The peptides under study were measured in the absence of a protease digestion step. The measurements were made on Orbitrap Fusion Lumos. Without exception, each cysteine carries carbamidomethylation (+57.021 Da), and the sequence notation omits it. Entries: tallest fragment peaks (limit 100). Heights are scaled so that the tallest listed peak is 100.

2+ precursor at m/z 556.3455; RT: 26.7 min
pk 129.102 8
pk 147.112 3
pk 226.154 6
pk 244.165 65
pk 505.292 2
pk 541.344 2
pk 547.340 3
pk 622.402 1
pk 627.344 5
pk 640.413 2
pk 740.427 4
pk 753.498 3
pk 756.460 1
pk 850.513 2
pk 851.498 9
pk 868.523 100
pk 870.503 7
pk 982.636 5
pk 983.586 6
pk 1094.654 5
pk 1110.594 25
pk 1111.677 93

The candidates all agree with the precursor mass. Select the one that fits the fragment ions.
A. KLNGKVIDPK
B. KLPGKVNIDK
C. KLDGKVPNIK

A. Number of matched b and y ions: 9 for A, 3 for B and 3 for C.

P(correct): 0.99
Ions assigned: 147.112 y1, 244.165 y2, 756.460 y7, 870.503 y8, 983.586 y9, 541.344 b5, 640.413 b6, 753.498 b7, 868.523 b8, 129.102 y1-H2O, 226.154 y2-H2O, 622.402 b6-H2O, 850.513 b8-H2O, 851.498 b8-NH3, 547.340 precursor-H2O++, 1111.677 precursor